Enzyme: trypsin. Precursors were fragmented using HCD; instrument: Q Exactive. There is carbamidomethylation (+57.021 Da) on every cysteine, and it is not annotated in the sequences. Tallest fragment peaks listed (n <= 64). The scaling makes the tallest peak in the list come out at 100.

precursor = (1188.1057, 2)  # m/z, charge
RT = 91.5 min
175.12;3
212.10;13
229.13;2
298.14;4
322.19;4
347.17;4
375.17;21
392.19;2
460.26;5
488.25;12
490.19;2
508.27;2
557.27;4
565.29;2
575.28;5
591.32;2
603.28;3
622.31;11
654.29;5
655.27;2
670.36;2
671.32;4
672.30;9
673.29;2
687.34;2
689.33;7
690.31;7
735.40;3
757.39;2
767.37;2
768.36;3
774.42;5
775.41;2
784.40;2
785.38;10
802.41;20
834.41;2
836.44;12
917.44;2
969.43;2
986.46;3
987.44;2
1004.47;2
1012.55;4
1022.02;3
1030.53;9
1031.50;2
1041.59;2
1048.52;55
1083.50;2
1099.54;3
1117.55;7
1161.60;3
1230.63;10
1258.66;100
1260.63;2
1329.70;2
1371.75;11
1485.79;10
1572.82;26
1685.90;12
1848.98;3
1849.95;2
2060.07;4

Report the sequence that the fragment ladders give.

Precursor m/z 1188.1057, charge 2+, neutral mass 2374.197 Da.

y ladder from the C-terminus, baseline water + proton = 19.018:
y1 175.12: +156.10 = R
y2 322.19: +147.07 = F
y3 508.27: +186.08 = W
y4 565.29: +57.02 = G
y5 622.31: +57.02 = G
y6 735.40: +113.09 = L/I
y7 836.44: +101.04 = T
y9 1048.52: +212.08 = maybe D + P; order not shown
y10 1161.60: +113.08 = L/I
y11 1258.66: +97.06 = P
y12 1371.75: +113.09 = L/I
y13 1485.79: +114.04 = N
y14 1572.82: +87.03 = S
y15 1685.90: +113.08 = L/I
y16 1848.98: +163.08 = Y
y18 2060.07: +211.09 = maybe N + P; order not shown
Intact peptide (MH+) less the final y ion: 315.13 = maybe E + W; order not shown

The b-ion series, read from the N-terminus, with a start of 1.007 (one proton):
b 690.31: +689.30 = a gap of unknown composition
b 1004.47: +314.16 = maybe K + W; order not shown
b 1117.55: +113.08 = L/I

Partial sequence: <gap 315.13><gap 211.09>YLSNLPL<gap 212.08>TLGGWFR. L is written for L/I.

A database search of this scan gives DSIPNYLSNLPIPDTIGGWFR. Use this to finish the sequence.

315.13 Da is DSI, whose residues add up to 315.143.
211.09 Da is PN, whose residues add up to 211.096.
212.08 Da is PD, whose residues add up to 212.080.
Total: 2374.196 Da calculated, 2374.197 Da from the precursor.

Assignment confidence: 0.99
Ions assigned:
y1	175.12
int. PN	212.10
b3-H2O	298.14
y2	322.19
int. PNY	375.17
int. IPNY	488.25
y3	508.27
y4	565.29
int. PNYLS	575.28
y5	622.31
b6-H2O	672.30
int. PNYLSN	689.33
b6	690.31
y6	735.40
b7-H2O	785.38
y7	836.44
b9-H2O	986.46
b9-NH3	987.44
b9	1004.47
y18-NH3 2+	1022.02
y18 2+	1030.53
y9-NH3	1031.50
y9	1048.52
b10-H2O	1099.54
b10	1117.55
y10	1161.60
y11	1258.66
y12	1371.75
y13	1485.79
y14	1572.82
y15	1685.90
y16	1848.98
b18-H2O	1849.95
y18	2060.07